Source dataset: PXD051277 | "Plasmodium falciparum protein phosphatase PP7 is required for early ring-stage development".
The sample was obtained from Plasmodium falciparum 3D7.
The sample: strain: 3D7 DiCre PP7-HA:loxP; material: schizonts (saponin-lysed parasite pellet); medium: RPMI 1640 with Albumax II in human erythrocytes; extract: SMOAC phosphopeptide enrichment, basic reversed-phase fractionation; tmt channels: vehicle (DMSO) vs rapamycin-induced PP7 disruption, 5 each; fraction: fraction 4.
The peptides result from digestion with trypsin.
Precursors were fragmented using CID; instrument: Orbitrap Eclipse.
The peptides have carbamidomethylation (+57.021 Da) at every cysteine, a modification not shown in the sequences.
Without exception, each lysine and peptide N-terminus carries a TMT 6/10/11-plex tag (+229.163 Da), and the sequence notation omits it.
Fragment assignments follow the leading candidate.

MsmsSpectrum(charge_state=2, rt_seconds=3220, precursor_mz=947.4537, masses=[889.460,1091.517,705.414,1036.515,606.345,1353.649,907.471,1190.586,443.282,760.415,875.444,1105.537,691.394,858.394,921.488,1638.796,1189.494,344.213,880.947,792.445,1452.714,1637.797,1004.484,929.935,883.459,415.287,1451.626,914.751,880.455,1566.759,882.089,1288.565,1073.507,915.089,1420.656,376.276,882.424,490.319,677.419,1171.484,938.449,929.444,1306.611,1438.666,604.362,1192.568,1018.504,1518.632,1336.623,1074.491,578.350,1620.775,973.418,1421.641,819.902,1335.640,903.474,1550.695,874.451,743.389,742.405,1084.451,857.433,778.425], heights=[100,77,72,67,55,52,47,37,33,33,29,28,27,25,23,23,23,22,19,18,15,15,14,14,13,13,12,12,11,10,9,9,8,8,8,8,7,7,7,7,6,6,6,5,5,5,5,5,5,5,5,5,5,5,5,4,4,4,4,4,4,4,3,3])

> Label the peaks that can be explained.
* 376.276 = y1
* 490.319 = y2
* 604.362 = y3
* 691.394 = y4
* 858.394 = y5
* 973.418 = y6
* 1189.494 = y8
* 1288.565 = y9
* 1451.626 = y10
* 1550.695 = y11
* 344.213 = b1
* 443.282 = b2
* 606.345 = b3
* 705.414 = b4
* 792.445 = b5
* 921.488 = b6
* 1036.515 = b7
* 1518.632 = b11
* 760.415 = y5-H3PO4
* 875.444 = y6-H3PO4
* 1004.484 = y7-H3PO4
* 1084.451 = y7-H2O
* 1091.517 = y8-H3PO4
* 1171.484 = y8-H2O
* 1190.586 = y9-H3PO4
* 1353.649 = y10-H3PO4
* 1452.714 = y11-H3PO4
* 903.474 = b6-H2O
* 1018.504 = b7-H2O
* 1105.537 = b8-H3PO4
* 1192.568 = b9-H3PO4
* 1306.611 = b10-H3PO4
* 1420.656 = b11-H3PO4
* 415.287 = a2
* 578.350 = a3
* 677.419 = a4
* 938.449 = prec-H2O 2+

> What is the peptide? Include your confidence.
- NVYVSEDS[Phospho]SNNK 95%